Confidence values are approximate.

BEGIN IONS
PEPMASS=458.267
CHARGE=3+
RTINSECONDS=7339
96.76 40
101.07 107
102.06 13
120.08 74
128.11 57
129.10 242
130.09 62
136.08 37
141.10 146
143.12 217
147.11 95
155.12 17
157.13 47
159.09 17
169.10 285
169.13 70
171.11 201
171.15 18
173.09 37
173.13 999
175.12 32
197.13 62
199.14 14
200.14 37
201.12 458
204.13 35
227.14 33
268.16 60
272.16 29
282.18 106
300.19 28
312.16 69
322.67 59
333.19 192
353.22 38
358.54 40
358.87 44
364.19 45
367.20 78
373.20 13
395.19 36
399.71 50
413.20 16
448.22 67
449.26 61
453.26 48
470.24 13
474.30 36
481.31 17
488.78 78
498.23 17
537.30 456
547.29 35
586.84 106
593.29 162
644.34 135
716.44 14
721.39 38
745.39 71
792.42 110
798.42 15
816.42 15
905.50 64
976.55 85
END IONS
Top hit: TVVPAIAKPEYGK (99%)
Modifications: none | Monoisotopic mass: 1371.7762 Da | Intensity explained: 69% | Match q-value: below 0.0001 | Protein: AB hydrolase-1 domain-containing protein (TRIADDRAFT_62743, B3SEQ9) | Measured neutral mass: 1371.779 Da | Residues the ladder does not order: T1-V2, P9-E10
Fragment ions:
m/z 102.06: imm E
m/z 129.10: y(1)-H2O
m/z 130.09: y(1)-NH3
m/z 136.08: imm Y
m/z 141.10: PA-CO internal
m/z 147.11: y(1)
m/z 169.10: PA internal
m/z 169.13: VP-CO internal
m/z 171.15: VV-CO internal
m/z 173.13: a(2)
m/z 197.13: VP internal
m/z 199.14: VV internal
m/z 200.14: AK internal
m/z 201.12: b(2)
m/z 204.13: y(2)
m/z 268.16: VPA internal
m/z 282.18: b(3)-H2O
m/z 300.19: b(3)
m/z 353.22: PAIA internal
m/z 358.54: y(10)³⁺
m/z 358.87: y(10)³⁺ iso1
m/z 367.20: y(3)
m/z 453.26: y(8)²⁺
m/z 481.31: PAIAK internal
m/z 488.78: y(9)²⁺
m/z 537.30: y(10)²⁺
m/z 586.84: y(11)²⁺
m/z 593.29: y(5)
m/z 721.39: y(6)
m/z 792.42: y(7)
m/z 905.50: y(8)
m/z 976.55: y(9)
Probable co-eluting peptide: VATPVDWK (2+), giving b(2) 171.11, b(3) 272.16, y(2) 333.19, y(3) 448.22, y(4) 547.29, y(5) 644.34, y(6) 745.39, y(7) 816.42

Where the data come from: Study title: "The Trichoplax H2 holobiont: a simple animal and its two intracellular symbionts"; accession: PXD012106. This one is from Trichoplax sp. H2. Sample details: material: whole animals. Digestion protease: trypsin. MS/MS on Q Exactive, fragmentation by HCD.